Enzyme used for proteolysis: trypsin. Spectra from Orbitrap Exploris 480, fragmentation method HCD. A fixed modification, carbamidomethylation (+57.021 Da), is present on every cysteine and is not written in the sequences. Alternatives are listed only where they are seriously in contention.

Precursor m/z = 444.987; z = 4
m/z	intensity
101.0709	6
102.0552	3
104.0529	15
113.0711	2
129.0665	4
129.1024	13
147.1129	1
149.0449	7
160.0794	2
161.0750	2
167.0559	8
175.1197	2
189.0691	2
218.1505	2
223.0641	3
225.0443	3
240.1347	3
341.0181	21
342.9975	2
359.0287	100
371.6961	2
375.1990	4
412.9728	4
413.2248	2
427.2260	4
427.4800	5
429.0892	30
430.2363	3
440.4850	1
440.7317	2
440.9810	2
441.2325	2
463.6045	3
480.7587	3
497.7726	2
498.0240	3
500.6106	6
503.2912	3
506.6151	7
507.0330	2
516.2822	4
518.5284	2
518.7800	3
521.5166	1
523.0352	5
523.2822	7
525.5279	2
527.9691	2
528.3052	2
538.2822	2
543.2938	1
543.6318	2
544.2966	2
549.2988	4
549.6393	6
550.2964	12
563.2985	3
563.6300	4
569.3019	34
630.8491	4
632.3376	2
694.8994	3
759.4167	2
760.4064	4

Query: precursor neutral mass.
Mass (neutral) 1775.919 Da, computed as (m/z − 1.00728) × 4.

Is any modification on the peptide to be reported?
The answer is no.

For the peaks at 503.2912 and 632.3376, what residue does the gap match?
Difference 129.0464, in line with glutamate (E) (residue mass 129.0426).

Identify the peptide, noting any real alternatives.
AGMEKTKATVQEKAER
Estimated probability: 0.99
Lower-ranked matches: n/a

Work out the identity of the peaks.
y1 175.1197 | y3 375.1990 | y4 503.2912 | y5 632.3376 | y6 760.4064 | y7²⁺ 430.2363 | y8²⁺ 480.7587 | y9²⁺ 516.2822 | y11²⁺ 630.8491 | y12²⁺ 694.8994 | y12³⁺ 463.6045 | y13²⁺ 759.4167 | y13³⁺ 506.6151 | y14³⁺ 550.2964 | y14⁴⁺ 412.9728 | y15³⁺ 569.3019 | y15⁴⁺ 427.2260 | b2 129.0665 | y6-H2O²⁺ 371.6961 | a2 101.0709 | precursor-H2O⁴⁺ 440.4850 | precursor-NH3⁴⁺ 440.7317 | imm E 102.0552 | imm M 104.0529 | y14⁴⁺ isotope 413.2248 | y15⁴⁺ isotope 427.4800 | precursor-NH3⁴⁺ isotope 440.9810 | precursor-NH3⁴⁺ 2nd isotope 441.2325